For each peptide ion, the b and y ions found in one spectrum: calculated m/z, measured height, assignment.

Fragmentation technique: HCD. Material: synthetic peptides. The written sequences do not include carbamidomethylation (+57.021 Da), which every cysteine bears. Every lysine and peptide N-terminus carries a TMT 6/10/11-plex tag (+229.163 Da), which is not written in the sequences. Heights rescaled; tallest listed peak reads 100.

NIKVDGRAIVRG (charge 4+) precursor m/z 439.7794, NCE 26
331.209 1 y(3)
336.219 1 y(6)++
364.730 100 y(7)++
407.781 2 b(3)++
414.596 3 b(7)+++
444.293 1 y(4)
457.315 2 b(4)++
514.829 85 b(5)++
515.330 40 y(5)
543.340 1 b(6)++

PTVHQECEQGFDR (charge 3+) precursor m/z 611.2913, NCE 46
175.119 58 y(1)
290.146 6 y(2)
327.223 2 b(1)
332.703 13 b(4)++
396.732 13 b(5)++
428.271 100 b(2)
437.214 4 y(3)
461.253 6 b(6)++
494.236 15 y(4)
527.339 86 b(3)
541.269 1 b(7)++
605.790 1 b(8)++
622.294 12 y(5)
664.398 23 b(4)
751.337 6 y(6)
792.457 2 b(5)
911.368 11 y(7)
1040.410 5 y(8)
1168.469 3 y(9)
1305.528 1 y(10)

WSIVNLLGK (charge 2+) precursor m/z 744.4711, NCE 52
330.236 2 y(4)++
376.276 19 y(1)
387.258 1 y(5)++
416.250 73 b(1)
433.297 37 y(2)
503.282 100 b(2)
546.381 15 y(3)
616.366 31 b(3)
659.465 5 y(4)
715.434 16 b(4)
773.508 3 y(5)
829.477 14 b(5)
872.577 1 y(6)
942.561 1 b(6)

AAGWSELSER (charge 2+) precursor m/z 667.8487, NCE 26
175.119 100 y(1)
301.207 68 b(1)
304.162 6 y(2)
372.244 28 b(2)
391.194 7 y(3)
429.266 13 b(3)
504.278 56 y(4)
615.345 21 b(4)
633.320 4 y(5)
702.377 16 b(5)
720.352 15 y(6)
831.420 82 b(6)
906.432 9 y(7)
944.504 37 b(7)
963.453 32 y(8)
1031.536 18 b(8)
1034.490 48 y(9)
1160.578 48 b(9)

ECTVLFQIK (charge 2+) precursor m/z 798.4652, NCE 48
359.213 74 b(1)
376.276 57 y(1)
489.360 26 y(2)
519.243 71 b(2)
617.418 11 y(3)
620.291 100 b(3)
719.360 71 b(4)
764.487 9 y(4)
832.444 34 b(5)
877.571 3 y(5)
979.512 7 b(6)
1107.571 2 b(7)

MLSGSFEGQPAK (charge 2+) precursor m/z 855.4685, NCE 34
361.211 50 b(1)
376.276 41 y(1)
447.313 5 y(2)
474.295 30 b(2)
544.366 100 y(3)
561.327 16 b(3)
618.348 8 b(4)
672.424 4 y(4)
705.380 13 b(5)
729.446 22 y(5)
852.449 9 b(6)
858.488 8 y(6)
981.491 13 b(7)
1005.557 4 y(7)
1038.513 8 b(8)
1092.589 3 y(8)
1149.610 6 y(9)
1166.571 23 b(9)
1236.642 8 y(10)
1334.661 3 b(11)
1349.726 6 y(11)

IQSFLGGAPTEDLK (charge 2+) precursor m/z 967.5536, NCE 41
343.254 97 b(1)
376.276 72 y(1)
471.313 75 b(2)
489.360 100 y(2)
558.345 64 b(3)
604.387 19 y(3)
705.413 42 b(4)
733.429 8 y(4)
818.497 19 b(5)
834.477 4 y(5)
875.519 16 b(6)
931.530 34 y(6)
932.540 36 b(7)
1002.567 5 y(7)
1003.577 16 b(8)
1059.588 5 y(8)
1116.610 12 y(9)
1229.694 4 y(10)
1376.762 1 y(11)
1445.747 4 b(12)
1463.794 2 y(12)

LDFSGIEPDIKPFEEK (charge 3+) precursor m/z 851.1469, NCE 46
343.254 29 b(1)
376.276 31 y(1)
458.281 100 b(2)
505.318 19 y(2)
605.350 18 b(3)
618.374 2 y(6)++
634.361 12 y(3)
674.916 2 y(7)++
692.382 19 b(4)
749.403 46 b(5)
780.956 1 y(9)++
781.429 7 y(4)
862.487 15 b(6)
878.482 34 y(5)
991.530 14 b(7)
1203.609 9 b(9)

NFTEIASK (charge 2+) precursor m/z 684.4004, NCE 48
344.213 100 b(1)
376.276 28 y(1)
491.282 36 b(2)
534.345 26 y(3)
592.329 29 b(3)
647.429 8 y(4)
721.372 47 b(4)
776.472 3 y(5)
834.456 9 b(5)
877.519 4 y(6)
905.493 3 b(6)
1024.588 1 y(7)

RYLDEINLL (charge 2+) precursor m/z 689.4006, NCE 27
132.102 2 y(1)
245.186 12 y(2)
359.229 3 y(3)
386.271 3 b(1)
389.226 28 b(4)++
453.748 18 b(5)++
510.290 12 b(6)++
567.311 100 b(7)++
601.356 3 y(5)
623.853 95 b(8)++
662.419 2 b(3)
777.446 9 b(4)
906.488 5 b(5)
1019.572 6 b(6)
1133.615 11 b(7)
1246.699 1 b(8)

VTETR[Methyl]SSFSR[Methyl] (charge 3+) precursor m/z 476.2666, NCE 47
189.135 100 y(1)
276.167 18 y(2)
329.239 47 b(1)
384.212 5 y(6)++
415.750 3 b(5)++
423.235 17 y(3)
430.286 39 b(2)
434.735 25 y(7)++
499.257 4 y(8)++
502.782 4 b(7)++
510.267 32 y(4)
549.781 3 y(9)++
559.329 35 b(3)
597.299 61 y(5)
660.377 6 b(4)